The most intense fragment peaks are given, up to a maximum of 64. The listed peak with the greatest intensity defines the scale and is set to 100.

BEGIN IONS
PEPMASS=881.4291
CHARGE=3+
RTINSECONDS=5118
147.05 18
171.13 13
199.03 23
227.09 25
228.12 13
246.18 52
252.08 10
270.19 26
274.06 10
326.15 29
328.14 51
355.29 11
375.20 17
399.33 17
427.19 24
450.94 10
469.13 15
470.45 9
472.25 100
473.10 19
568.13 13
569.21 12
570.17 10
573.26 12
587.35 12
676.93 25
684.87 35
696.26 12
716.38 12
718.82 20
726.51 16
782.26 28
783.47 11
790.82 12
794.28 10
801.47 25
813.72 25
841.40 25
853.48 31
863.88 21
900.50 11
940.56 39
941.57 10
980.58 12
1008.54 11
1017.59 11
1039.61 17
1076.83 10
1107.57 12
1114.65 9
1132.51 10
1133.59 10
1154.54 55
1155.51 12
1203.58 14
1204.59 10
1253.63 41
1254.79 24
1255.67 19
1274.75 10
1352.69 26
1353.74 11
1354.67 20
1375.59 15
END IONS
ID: M[+15.9949]ISRTPEVTC[+57.0215]VVVDVSHEDPEVK, 0.98
Chemical formula: C111H184N30O40S2
Calculated monoisotopic mass: 2641.2728 Da
Matched intensity: 44%
Backbone bonds with an ion: 13 of 22
Measured neutral mass: 2641.265 Da
Order taken from the database: M1-C10
Assigned peaks: 147.05 y1 | 246.18 y2 | 375.20 y3 | 427.19 y7^2+ | 472.25 y4 | 473.10 y4 iso1 | 587.35 y5 | 676.93 y12^2+ | 716.38 y6 | 726.51 y13^2+ | 853.48 y7 | 940.56 y8 | 941.57 y8 iso1 | 1039.61 y9 | 1154.54 y10 | 1155.51 y10 iso1 | 1253.63 y11 | 1254.79 y11 iso1 | 1352.69 y12 | 1353.74 y12 iso1

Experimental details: The biological source of the sample is Homo sapiens. Immunoprecipitates run briefly into 10% SDS-PAGE, whole lane excised, in-gel tryptic digestion; nano-LC on Acclaim PepMap C18 (150 min gradient) with Orbitrap Fusion, positive nano-ESI, data-dependent HCD MS2 in ion trap. Experimental condition: material: red blood cells; treatment: immunoprecipitation with anti-Era plasma. The digestion used trypsin. Run on Orbitrap Fusion, fragmented with HCD. MS2 resolution: low (0.5 m/z tolerance).